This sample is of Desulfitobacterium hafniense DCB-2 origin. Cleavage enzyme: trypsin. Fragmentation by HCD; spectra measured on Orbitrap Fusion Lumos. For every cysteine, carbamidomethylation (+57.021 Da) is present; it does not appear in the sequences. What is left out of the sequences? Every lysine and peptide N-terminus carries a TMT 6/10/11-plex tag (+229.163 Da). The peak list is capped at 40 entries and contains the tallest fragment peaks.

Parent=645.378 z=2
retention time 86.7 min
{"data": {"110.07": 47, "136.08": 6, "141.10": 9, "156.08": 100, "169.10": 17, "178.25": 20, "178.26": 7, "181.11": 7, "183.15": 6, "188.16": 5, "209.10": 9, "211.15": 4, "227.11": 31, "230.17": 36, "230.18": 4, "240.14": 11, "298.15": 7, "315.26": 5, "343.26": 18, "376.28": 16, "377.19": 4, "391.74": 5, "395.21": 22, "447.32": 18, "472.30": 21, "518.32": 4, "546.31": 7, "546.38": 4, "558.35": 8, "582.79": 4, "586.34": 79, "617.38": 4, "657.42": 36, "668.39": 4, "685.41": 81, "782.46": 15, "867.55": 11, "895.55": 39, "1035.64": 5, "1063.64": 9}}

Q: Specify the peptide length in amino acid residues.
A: Number of residues: 10.

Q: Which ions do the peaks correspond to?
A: 156.08 y1 +H, 227.11 y2 +A, 298.15 y3 +A, 395.21 y4 +P, 343.26 b1 +L, 472.30 b2 +E, 586.34 b3 +N, 685.41 b4 +V, 782.46 b5 +P, 895.55 b6 +L, 1063.64 b8 +PA, 209.10 y2-H2O, 377.19 y4-H2O, 668.39 b4-NH3, 315.26 a1, 558.35 a3, 657.42 a4, 867.55 a6, 1035.64 a8, 141.10 internal-PA-CO, 169.10 internal-PA, 183.15 internal-PL-CO, 211.15 internal-PL, 240.14 internal-PAA, 110.07 imm H, 230.17 intact tag

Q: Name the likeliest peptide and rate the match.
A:
1. LENVPLPAAH (prob. 0.99)

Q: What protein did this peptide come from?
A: Dihydropteroate synthase (Dhaf_0151, B8FZD6), residues 45 to 54.

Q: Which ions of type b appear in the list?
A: b1, b2, b3, b4, b5, b6 and b8.

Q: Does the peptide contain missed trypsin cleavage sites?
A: No missed sites.

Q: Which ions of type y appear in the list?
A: y1, y2, y3 and y4.